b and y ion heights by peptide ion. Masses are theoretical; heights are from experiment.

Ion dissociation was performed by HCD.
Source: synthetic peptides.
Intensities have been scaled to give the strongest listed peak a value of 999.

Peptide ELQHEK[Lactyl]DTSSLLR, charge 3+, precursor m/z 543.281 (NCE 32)
1227.549=13 b10; 1140.517=7 b9; 1120.584=18 y9; 991.542=23 y8;
952.437=3 b7; 837.410=47 b6; 791.426=298 y7; 749.897=14 y12(2+);
676.399=289 y6; 637.294=297 b5; 629.325=144 y10(2+); 575.351=887 y5;
488.319=999 y4; 401.287=356 y3; 288.203=393 y2; 244.663=10 y4(2+);
243.134=54 b2; 175.119=488 y1

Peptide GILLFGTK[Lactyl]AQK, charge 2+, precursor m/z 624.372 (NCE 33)
1077.630=126 y9; 964.546=444 y8; 851.462=999 y7; 704.394=653 y6;
647.372=97 y5; 546.325=75 y4; 426.235=58 y7(2+); 397.281=54 b4;
346.208=140 y3; 284.197=717 b3; 275.171=63 y2; 171.113=330 b2;
147.113=126 y1

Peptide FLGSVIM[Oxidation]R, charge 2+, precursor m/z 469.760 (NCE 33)
791.444=86 y7; 678.360=999 y6; 621.339=107 y5; 534.307=64 y4;
435.238=94 y3; 322.154=36 y2; 318.181=66 b3; 261.160=182 b2;
175.119=375 y1

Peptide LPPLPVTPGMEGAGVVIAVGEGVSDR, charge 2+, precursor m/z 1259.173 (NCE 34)
1900.943=91 y20; 1799.896=542 y19; 1702.843=102 y18; 1645.821=44 y17;
1514.781=115 y16; 1385.738=239 y15; 1328.717=29 y14; 1257.680=136 y13;
1202.631=336 y25(2+); 1200.658=46 y12; 1105.578=30 y23(2+); 1101.590=152 y11;
1002.521=164 y10; 900.451=128 y19(2+); 889.437=215 y9; 818.400=80 y8;
719.332=196 y7; 718.450=56 b7; 662.310=35 y6; 617.402=44 b6;
533.268=226 y5; 518.334=34 b5; 421.281=225 b4; 377.178=26 y3;
308.197=999 b3; 211.144=498 b2; 175.119=235 y1

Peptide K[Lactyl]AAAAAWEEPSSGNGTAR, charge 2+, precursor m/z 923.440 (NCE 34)
1645.756=29 y17; 1574.719=191 y16; 1503.682=169 y15; 1432.645=362 y14;
1361.608=647 y13; 1290.571=740 y12; 1104.492=564 y11; 1000.473=25 b9;
975.449=443 y10; 871.431=41 b8; 846.406=999 y9; 749.354=37 y8;
742.388=45 b7; 662.322=57 y7; 575.290=28 y6; 556.309=89 b6;
485.272=178 b5; 414.235=221 b4; 404.225=31 y4; 343.198=713 b3;
272.160=271 b2; 246.156=15 y2; 175.119=143 y1

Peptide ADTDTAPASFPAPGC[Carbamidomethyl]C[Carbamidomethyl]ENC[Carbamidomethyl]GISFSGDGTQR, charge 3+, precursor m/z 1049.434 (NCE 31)
1847.711=13 y16; 1748.689=3 b17; 1687.680=13 y15; 1619.646=8 b16;
1527.649=37 y14; 1398.607=75 y13; 1372.578=10 y26(2+); 1286.536=149 y24(2+);
1284.564=17 y12; 1202.491=6 y22(2+); 1158.975=203 y21(2+); 1145.511=17 b12;
1124.533=157 y11; 1085.441=695 y20(2+); 1067.512=33 y10; 1036.915=63 y19(2+);
1001.396=999 y18(2+); 977.421=109 b10; 954.428=715 y9; 952.870=10 y17(2+);
867.396=208 y8; 844.344=43 y15(2+); 830.353=58 b9; 743.321=38 b8;
720.327=177 y7; 672.284=79 b7; 633.295=97 y6; 576.274=43 y5;
575.231=365 b6; 504.194=72 b5; 461.247=362 y4; 403.146=109 b4;
317.151=6 y6(2+); 303.178=23 y2; 288.119=48 b3; 187.071=59 b2;
175.119=130 y1

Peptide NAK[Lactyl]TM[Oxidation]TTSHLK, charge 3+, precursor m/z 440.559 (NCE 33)
833.419=191 y7; 686.383=999 y6; 585.336=691 y5; 567.795=475 y9(2+);
487.251=181 b4; 484.288=711 y4; 467.737=239 y8(2+); 397.256=382 y3;
386.203=248 b3; 260.197=759 y2; 186.087=359 b2; 147.113=838 y1

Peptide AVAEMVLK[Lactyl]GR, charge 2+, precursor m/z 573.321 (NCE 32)
975.529=916 y8; 914.502=6 b8; 904.492=478 y7; 775.449=661 y6;
714.385=41 b7; 644.409=553 y5; 601.301=46 b6; 545.341=767 y4;
502.233=130 b5; 488.268=27 y8(2+); 486.265=18 b9(2+); 432.257=388 y3;
388.228=49 y6(2+); 371.193=165 b4; 322.708=12 y5(2+); 242.150=270 b3;
232.140=330 y2; 175.119=183 y1; 171.113=999 b2

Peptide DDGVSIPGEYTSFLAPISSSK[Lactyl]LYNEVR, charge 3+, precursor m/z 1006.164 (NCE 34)
1984.039=23 y17; 1882.991=20 y16; 1795.959=34 y15; 1648.891=84 y14;
1552.717=28 b15; 1535.806=299 y13; 1464.769=999 y12; 1367.717=103 y11;
1254.632=563 y10; 1167.600=249 y9; 1080.568=194 y8; 993.536=116 y7;
793.420=227 y6; 732.888=76 y12(2+); 680.336=282 y5; 587.267=51 b6;
517.273=177 y4; 474.183=87 b5; 403.230=73 y3; 387.151=133 b4;
288.083=320 b3; 274.187=175 y2; 231.061=116 b2; 175.119=190 y1

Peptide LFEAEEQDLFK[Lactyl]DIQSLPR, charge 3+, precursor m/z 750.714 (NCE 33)
1537.706=25 b12; 1531.812=22 y12; 1403.753=78 y11; 1288.726=52 y10;
1222.563=69 b10; 1175.642=348 y9; 1075.494=116 b9; 1028.573=607 y8;
962.410=263 b8; 847.383=53 b7; 828.457=999 y7; 719.325=74 b6;
713.430=436 y6; 600.346=648 y5; 590.282=70 b5; 588.325=36 y9(2+);
514.790=40 y8(2+); 472.288=586 y4; 461.239=83 b4; 390.202=102 b3;
385.256=171 y3; 300.677=13 y5(2+); 272.172=713 y2; 261.160=233 b2;
175.119=155 y1

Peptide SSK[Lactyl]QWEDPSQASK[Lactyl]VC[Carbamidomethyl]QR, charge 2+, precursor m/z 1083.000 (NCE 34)
933.395=122 b7; 818.368=280 b6; 689.325=500 b5; 503.246=917 b4;
375.187=999 b3; 303.178=301 y2; 175.119=565 y1

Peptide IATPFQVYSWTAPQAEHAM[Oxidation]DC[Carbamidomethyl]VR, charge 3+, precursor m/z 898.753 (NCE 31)
1205.041=31 y20(2+); 1193.599=23 b10; 1082.981=157 y18(2+); 1073.507=21 b19(2+);
1018.951=50 y17(2+); 964.471=10 b17(2+); 920.488=16 b8; 904.376=70 y7;
887.885=57 y15(2+); 767.317=16 y6; 700.806=28 y12(2+); 552.732=26 y9(2+);
383.229=45 b4; 286.176=335 b3; 274.187=67 y2; 185.128=999 b2;
175.119=479 y1

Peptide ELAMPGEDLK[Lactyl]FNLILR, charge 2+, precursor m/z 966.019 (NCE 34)
1688.904=36 y14; 1617.867=45 y13; 1486.826=999 y12; 1389.774=159 y11;
1332.752=53 y10; 1203.710=165 y9; 1088.683=251 y8; 975.599=256 y7;
956.439=18 b9; 809.437=13 y13(2+); 775.482=267 y6; 743.917=184 y12(2+);
628.414=89 y5; 514.371=43 y4; 401.287=71 y3; 314.171=479 b3;
288.203=71 y2; 243.134=402 b2; 175.119=200 y1